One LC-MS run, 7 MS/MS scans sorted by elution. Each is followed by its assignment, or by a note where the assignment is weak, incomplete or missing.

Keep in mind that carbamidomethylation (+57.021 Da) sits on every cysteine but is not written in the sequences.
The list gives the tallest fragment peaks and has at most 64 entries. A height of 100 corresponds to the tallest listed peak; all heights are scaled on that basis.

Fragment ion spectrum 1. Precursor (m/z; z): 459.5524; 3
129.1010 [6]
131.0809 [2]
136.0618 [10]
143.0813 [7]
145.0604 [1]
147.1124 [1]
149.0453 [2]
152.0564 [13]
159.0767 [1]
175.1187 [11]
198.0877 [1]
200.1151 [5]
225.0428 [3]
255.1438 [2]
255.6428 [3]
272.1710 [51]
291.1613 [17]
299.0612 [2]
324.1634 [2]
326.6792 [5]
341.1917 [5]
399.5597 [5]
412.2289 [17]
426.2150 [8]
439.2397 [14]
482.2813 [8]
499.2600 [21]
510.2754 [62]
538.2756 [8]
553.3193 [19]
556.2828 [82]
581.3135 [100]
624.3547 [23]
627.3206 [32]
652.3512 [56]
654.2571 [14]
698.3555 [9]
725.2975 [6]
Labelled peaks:
  129.1010 y1-18
  147.1124 y1
  255.6428 b6^2+
  291.1613 b7^2+
  326.6792 b8^2+
  439.2397 internal PGARG
  482.2813 a6
  510.2754 b6
  553.3193 a7
  581.3135 b7
  624.3547 a8
  652.3512 b8
  725.2975 y6
Candidate: APGARGAATAMDCK (confidence 30%)
Observed mass: 1375.635 Da

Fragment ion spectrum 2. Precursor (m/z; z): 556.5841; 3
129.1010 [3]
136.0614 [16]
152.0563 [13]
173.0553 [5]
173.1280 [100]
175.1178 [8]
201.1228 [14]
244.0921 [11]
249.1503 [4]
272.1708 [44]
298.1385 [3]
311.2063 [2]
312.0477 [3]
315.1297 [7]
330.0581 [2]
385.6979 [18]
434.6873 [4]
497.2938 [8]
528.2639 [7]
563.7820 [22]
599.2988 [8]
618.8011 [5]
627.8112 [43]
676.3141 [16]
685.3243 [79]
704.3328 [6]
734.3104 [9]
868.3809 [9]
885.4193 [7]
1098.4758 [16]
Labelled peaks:
  173.0553 internal DG
  173.1280 a2
  175.1178 y1
  201.1228 b2
  244.0921 internal DGA
  249.1503 y4-98^2+
  272.1708 y2
  298.1385 y4^2+
  315.1297 internal DGAA
  385.6979 y7-98^2+
  434.6873 y7^2+
  497.2938 y4-98
  528.2639 y10-98^2+
  563.7820 y11-98^2+
  599.2988 y12-98^2+
  627.8112 y13-98^2+
  685.3243 y14-98^2+
  734.3104 y14^2+
  885.4193 y8-98
Candidate: SLDGAAAVDSADRS[+79.9663]PR (confidence 98%)
Monoisotopic mass: 1666.7312 Da | Protein: Protein 4.1 (EPB41, P11171) | Protein positions: 542-557 | Taxon: Homo sapiens | Observed mass: 1666.730 Da

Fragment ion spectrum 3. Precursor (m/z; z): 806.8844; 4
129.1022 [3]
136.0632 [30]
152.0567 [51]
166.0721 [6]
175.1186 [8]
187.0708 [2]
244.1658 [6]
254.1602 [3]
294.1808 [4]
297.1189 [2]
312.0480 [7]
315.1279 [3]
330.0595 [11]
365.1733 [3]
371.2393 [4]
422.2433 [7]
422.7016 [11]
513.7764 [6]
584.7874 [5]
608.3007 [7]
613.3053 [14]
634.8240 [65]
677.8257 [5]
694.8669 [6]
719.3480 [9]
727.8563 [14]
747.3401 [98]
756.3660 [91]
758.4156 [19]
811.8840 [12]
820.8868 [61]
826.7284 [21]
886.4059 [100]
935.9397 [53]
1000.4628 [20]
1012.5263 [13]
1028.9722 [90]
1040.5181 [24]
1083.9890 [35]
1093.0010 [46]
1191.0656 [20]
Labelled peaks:
  175.1186 y1
  187.0708 internal GE
  254.1602 b2
  294.1808 internal PPV
  297.1189 internal QGE-18
  315.1279 internal QGE
  371.2393 y3
  422.7016 b7^2+
  513.7764 y10^2+
  584.7874 b10^2+
  608.3007 internal PPVQGE
  613.3053 b11^2+
  634.8240 y12^2+
  677.8257 b12^2+
  719.3480 y14-17^2+
  727.8563 y14^2+
  747.3401 b6
  756.3660 y15^2+
  811.8840 y16-18^2+
  820.8868 y16^2+
  826.7284 y24^3+
  886.4059 y17^2+
  935.9397 y18^2+
  1000.4628 y19^2+
  1028.9722 y20^2+
  1040.5181 b9
  1083.9890 y21-18^2+
  1093.0010 y21^2+
  1191.0656 y23^2+
Candidate: RPQYSN[+0.9840]PPVQGEVMEGADNQGAGEQGRPVR (confidence 70%) / RPQ[+0.9840]YSNPPVQGEVMEGADNQGAGEQGRPVR (confidence 25%)
The doubt is over which residue is modified.
Protein: Y-box-binding protein 1 (YBX1, P67809) | Protein positions: 205-234 | Taxon: Homo sapiens | Observed mass: 3223.508 Da

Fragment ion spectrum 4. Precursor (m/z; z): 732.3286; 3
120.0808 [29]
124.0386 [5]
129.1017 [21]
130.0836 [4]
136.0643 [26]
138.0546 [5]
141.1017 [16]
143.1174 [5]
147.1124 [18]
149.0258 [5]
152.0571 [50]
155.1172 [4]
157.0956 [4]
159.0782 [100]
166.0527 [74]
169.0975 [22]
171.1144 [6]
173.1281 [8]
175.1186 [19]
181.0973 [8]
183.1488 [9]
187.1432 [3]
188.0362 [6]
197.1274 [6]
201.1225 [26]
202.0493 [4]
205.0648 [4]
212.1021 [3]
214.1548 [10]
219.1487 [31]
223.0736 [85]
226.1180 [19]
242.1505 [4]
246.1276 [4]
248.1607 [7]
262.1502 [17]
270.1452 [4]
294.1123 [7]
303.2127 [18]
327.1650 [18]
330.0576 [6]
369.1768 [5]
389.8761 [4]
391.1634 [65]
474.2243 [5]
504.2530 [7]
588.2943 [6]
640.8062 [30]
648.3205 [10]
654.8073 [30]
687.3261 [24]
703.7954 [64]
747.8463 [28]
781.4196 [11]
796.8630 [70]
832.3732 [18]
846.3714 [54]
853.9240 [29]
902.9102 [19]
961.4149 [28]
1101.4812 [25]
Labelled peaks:
  141.1017 internal PA-28
  166.0527 y1
  169.0975 internal PA
  173.1281 a2
  201.1225 b2
  205.0648 y2-18
  223.0736 y2
  226.1180 internal PAG
  270.1452 b3-98
  294.1123 y3
  327.1650 y4-64
  391.1634 y4
  504.2530 y5
  654.8073 b13-98^2+
  703.7954 b13^2+
  747.8463 b14-98^2+
  846.3714 b15^2+
  853.9240 b16-98^2+
  902.9102 b16^2+
  961.4149 b10-98
Candidate: LSS[+79.9663]ESHHGGSPIHWVLPAGM[+15.9949] (confidence 45%) / LSSES[+79.9663]HHGGSPIHWVLPAGM[+15.9949] (confidence 35%) / LSSESHHGGS[+79.9663]PIHWVLPAGM[+15.9949] (confidence 15%)
The doubt is over which residue is modified.
Protein: YTH domain-containing protein 1 (YTHDC1, Q96MU7) | Protein positions: 415-434 | Taxon: Homo sapiens | Observed mass: 2193.964 Da

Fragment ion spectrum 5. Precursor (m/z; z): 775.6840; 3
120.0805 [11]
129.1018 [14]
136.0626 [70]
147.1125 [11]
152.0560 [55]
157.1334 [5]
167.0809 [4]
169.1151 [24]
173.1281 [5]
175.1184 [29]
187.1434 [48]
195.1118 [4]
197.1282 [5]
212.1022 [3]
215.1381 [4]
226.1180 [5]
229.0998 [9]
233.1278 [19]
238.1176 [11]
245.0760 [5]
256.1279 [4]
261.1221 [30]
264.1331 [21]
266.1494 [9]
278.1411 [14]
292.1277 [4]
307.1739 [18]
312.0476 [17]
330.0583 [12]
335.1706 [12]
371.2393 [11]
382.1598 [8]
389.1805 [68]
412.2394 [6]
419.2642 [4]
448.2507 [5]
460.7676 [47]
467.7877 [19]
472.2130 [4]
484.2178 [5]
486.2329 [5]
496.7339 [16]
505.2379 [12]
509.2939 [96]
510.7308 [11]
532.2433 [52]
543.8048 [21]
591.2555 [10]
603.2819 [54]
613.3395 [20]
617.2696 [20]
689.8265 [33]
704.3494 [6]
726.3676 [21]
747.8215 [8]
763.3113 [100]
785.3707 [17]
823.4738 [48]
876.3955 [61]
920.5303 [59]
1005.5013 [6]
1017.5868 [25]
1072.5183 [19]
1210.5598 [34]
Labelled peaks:
  175.1184 y1
  187.1434 a2
  197.1282 b2-18
  215.1381 b2
  238.1176 y4^2+
  256.1279 internal PAS
  382.1598 y7^2+
  389.1805 internal PYQ
  484.2178 internal PMPAS
  486.2329 internal PYQP
  532.2433 y5
  603.2819 y6
  617.2696 internal PYQPM
  747.8215 y14^2+
  763.3113 y7
  876.3955 y8
  1072.5183 y10
Candidate: TIPYQPMPASS[+79.9663]PVICAGGQDR (confidence 60%) / TIPYQPMPAS[+79.9663]SPVICAGGQDR (confidence 25%)
The doubt is over which residue is modified.
Protein: Poly(rC)-binding protein 1 (PCBP1, Q15365) | Protein positions: 180-200 | Taxon: Homo sapiens | Observed mass: 2324.030 Da

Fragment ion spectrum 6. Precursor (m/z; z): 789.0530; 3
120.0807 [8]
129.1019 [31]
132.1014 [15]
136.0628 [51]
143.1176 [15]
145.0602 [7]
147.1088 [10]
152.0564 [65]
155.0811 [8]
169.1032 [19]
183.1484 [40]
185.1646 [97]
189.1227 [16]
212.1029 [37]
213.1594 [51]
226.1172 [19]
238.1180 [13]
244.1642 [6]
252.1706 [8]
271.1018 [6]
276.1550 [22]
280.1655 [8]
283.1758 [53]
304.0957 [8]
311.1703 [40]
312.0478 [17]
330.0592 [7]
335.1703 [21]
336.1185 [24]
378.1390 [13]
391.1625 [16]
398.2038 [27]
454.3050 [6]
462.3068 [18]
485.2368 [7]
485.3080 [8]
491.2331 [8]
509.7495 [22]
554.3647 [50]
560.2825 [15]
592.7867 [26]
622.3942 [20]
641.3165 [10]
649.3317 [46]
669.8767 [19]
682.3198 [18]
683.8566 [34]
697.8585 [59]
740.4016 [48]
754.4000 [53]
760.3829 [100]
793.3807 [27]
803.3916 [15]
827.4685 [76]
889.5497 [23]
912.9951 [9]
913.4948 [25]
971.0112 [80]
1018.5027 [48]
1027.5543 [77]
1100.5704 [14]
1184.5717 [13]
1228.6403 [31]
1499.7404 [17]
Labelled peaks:
  132.1014 y1
  183.1484 a2
  189.1227 y2
  212.1029 internal PGG
  276.1550 y3
  311.1703 internal PGGV
  378.1390 internal PIS[+79.9663]
  398.2038 internal PGGVS
  485.2368 internal PGGVSS
  509.7495 b10^2+
  649.3317 b13-98^2+
  697.8585 b14-98^2+
  754.4000 b15-98^2+
  760.3829 y9
  793.3807 b8
  803.3916 b15^2+
  1018.5027 b10
  1228.6403 b12
Candidate: LPTTDGAHPQPIS[+79.9663]PIPGGVSSSGL (confidence 90%)
Monoisotopic mass: 2364.1363 Da | Protein: Endothelial cell-selective adhesion molecule (ESAM, Q96AP7) | Protein positions: 347-370 | Taxon: Homo sapiens | Observed mass: 2364.137 Da

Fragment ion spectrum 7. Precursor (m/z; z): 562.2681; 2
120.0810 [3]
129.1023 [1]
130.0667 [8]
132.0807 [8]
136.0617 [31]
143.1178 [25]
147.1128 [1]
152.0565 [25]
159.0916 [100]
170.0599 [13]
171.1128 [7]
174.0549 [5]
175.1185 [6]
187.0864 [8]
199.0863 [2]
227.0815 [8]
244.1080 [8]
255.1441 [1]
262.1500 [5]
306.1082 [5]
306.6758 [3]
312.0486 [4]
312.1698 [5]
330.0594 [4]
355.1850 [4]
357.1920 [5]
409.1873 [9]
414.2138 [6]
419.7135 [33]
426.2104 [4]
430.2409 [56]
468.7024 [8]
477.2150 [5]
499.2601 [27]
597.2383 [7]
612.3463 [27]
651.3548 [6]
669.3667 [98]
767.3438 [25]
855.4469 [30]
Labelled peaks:
  143.1178 a2
  159.0916 W immonium
  171.1128 b2
  175.1185 y1
  244.1080 internal WG
  262.1500 y2
  306.6758 y6-98^2+
  357.1920 b3
  414.2138 b4
  430.2409 y4
  468.7024 y8-17^2+
  477.2150 y8^2+
  499.2601 y5-98
  597.2383 y5
  612.3463 y6-98
  669.3667 y7-98
  767.3438 y7
  855.4469 y8-98
Candidate: GLWGLS[+79.9663]PASR (confidence 99%)
Monoisotopic mass: 1122.5223 Da | Protein: Isoform 6 of Splicing factor 1 (SF1, Q15637-6) | Protein positions: 458-467 | Taxon: Homo sapiens | Observed mass: 1122.522 Da

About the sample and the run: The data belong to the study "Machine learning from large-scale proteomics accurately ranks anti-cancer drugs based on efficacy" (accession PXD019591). The sample under study is from Homo sapiens. Cleaved with trypsin. MS instrument: Q Exactive Plus.